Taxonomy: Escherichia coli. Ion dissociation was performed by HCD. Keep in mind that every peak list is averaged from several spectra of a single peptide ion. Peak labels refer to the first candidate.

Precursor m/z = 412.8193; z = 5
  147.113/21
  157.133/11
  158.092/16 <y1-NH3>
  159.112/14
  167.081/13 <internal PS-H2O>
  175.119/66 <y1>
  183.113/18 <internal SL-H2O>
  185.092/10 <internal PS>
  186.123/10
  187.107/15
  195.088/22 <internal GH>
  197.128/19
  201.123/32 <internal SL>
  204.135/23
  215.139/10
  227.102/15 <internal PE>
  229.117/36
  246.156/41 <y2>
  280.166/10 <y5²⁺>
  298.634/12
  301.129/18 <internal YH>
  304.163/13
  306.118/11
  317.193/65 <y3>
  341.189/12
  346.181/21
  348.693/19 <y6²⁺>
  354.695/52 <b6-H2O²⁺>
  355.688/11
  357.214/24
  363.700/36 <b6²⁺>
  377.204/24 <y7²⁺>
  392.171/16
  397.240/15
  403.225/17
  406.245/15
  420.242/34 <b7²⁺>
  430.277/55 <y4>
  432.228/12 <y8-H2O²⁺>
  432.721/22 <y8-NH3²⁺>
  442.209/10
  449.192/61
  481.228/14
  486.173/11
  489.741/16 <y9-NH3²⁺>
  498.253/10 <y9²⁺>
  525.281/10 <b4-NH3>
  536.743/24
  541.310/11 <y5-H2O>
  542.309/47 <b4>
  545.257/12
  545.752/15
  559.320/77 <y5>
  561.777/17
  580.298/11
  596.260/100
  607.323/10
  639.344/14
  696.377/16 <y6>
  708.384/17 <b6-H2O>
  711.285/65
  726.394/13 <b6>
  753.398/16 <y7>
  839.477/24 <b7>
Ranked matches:
1. KLYHPSLPENQGHEIAAR | secure
Elemental formula: C91H142N28O27 | Calculated mass: 2059.0599 Da | Share of listed intensity explained: 55% | Bond coverage: 11 of 17 | Order taken from the database: K1-H4, P5-S6, P8-E9, N10-Q11